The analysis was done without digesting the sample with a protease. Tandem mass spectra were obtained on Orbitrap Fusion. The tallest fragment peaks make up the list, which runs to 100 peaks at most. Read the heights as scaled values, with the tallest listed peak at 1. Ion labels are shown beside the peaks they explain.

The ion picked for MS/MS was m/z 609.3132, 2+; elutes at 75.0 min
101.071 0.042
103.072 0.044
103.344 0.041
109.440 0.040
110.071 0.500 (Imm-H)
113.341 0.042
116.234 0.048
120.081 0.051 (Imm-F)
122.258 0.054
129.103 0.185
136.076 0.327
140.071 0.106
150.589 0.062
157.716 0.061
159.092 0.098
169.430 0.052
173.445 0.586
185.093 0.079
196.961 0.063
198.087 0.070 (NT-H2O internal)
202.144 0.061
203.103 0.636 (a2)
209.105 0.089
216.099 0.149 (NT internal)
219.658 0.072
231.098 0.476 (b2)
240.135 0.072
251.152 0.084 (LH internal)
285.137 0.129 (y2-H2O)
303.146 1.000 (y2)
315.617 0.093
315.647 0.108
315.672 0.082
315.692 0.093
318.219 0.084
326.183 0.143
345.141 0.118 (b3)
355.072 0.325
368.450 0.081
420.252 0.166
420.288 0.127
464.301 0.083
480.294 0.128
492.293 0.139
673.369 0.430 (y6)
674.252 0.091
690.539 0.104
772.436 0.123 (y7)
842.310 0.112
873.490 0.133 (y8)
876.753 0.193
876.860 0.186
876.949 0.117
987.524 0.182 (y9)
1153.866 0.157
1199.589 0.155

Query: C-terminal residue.
F, phenylalanine.

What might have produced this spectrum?
TENTVGSLLHF
Chance of being right: 0.99

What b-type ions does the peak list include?
b2 and b3.

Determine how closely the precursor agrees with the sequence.
Computed m/z 609.3117, giving +2.5 ppm error.